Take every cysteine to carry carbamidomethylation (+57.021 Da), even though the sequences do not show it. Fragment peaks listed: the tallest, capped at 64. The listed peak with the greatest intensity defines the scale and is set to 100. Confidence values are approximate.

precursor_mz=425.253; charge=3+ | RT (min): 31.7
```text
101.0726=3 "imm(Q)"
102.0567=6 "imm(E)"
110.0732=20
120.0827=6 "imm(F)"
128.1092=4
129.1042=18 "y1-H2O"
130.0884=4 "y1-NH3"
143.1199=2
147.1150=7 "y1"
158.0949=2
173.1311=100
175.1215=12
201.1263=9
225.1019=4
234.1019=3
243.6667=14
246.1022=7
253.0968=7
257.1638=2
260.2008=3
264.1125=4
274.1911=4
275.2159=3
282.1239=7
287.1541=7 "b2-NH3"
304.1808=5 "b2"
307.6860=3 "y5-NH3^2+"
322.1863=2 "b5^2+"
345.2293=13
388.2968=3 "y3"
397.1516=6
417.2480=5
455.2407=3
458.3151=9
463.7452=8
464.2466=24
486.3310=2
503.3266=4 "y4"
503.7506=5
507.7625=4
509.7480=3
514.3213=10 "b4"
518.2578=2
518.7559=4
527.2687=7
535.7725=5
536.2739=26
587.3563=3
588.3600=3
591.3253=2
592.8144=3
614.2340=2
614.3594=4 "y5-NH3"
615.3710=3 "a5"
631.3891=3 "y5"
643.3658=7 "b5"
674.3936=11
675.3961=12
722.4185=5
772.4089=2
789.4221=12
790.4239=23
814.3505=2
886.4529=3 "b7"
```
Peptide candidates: {"FRPLEQDIKK": "90%"}
Bonds covered: 6 of 9 | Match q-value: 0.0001 | Source protein: Anaerobic ribonucleoside-triphosphate reductase (nrdD, A0A291BWD3) | Taxon: Brochothrix thermosphacta

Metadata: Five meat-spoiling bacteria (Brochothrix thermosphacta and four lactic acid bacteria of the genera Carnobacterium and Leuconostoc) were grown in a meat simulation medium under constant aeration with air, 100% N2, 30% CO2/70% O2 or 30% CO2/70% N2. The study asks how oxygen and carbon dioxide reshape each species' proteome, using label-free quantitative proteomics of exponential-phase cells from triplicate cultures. Sample details: material: bacterial cells; medium: meat simulation medium; time: exponential growth phase. Peptides were produced with trypsin as the protease. These are HCD spectra acquired on Q Exactive HF-X.